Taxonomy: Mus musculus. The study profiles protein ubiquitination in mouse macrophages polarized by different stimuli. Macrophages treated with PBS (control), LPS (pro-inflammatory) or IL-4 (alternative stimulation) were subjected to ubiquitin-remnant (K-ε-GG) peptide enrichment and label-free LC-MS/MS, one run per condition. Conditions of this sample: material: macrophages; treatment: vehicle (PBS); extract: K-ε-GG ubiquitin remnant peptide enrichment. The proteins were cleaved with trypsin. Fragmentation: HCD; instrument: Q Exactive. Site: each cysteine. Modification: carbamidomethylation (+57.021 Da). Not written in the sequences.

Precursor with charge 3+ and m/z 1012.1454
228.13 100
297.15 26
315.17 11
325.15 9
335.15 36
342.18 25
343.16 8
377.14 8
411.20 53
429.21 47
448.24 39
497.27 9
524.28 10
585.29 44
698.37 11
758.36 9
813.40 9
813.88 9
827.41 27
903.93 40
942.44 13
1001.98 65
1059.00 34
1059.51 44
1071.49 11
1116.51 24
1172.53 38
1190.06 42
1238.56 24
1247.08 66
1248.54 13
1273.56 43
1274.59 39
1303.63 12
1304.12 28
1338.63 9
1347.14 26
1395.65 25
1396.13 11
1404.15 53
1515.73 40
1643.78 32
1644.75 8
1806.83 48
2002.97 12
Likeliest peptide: NINSINFDNPVYQK[+114.0429]TTEDELHICR
Posterior probability: 0.99
Other candidates: none close
PTMs: a diglycine remnant of ubiquitin on K14
Elemental formula: C129H200N38O45S
Monoisotopic mass: 3033.4250 Da
Precursor error: -3.5 ppm
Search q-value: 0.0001
Order not fixed by the main ion series: N1-I2, P10-V11, C23-R24
Ion assignments:
228.13 100 b(2)
297.15 26 INS-18 internal
315.17 11 INS internal
325.15 9 b(3)-17
335.15 36 y(2)
342.18 25 b(3)
343.16 8 n/a
377.14 8 NFD internal
411.20 53 b(4)-18
429.21 47 b(4)
448.24 39 y(3)
497.27 9 n/a
524.28 10 b(5)-18
585.29 44 y(4)
698.37 11 y(5)
758.36 9 y(11)(2+)
813.40 9 y(12)-18(2+)
813.88 9 y(12)-17(2+)
827.41 27 y(6)
903.93 40 y(13)(2+)
942.44 13 y(7)
1001.98 65 y(15)(2+)
1059.00 34 y(16)(2+)
1059.51 44 n/a
1071.49 11 y(8)
1116.51 24 y(17)(2+)
1172.53 38 y(9)
1190.06 42 y(18)(2+)
1238.56 24 y(19)-17(2+)
1247.08 66 y(19)(2+)
1248.54 13 n/a
1273.56 43 y(10)
1274.59 39 n/a
1303.63 12 y(20)(2+)
1304.12 28 y(20)(2+) iso1
1338.63 9 y(21)-17(2+)
1347.14 26 y(21)(2+)
1395.65 25 y(22)-17(2+)
1396.13 11 n/a
1404.15 53 y(22)(2+)
1515.73 40 y(11)
1643.78 32 y(12)
1644.75 8 n/a
1806.83 48 y(13)
2002.97 12 y(15)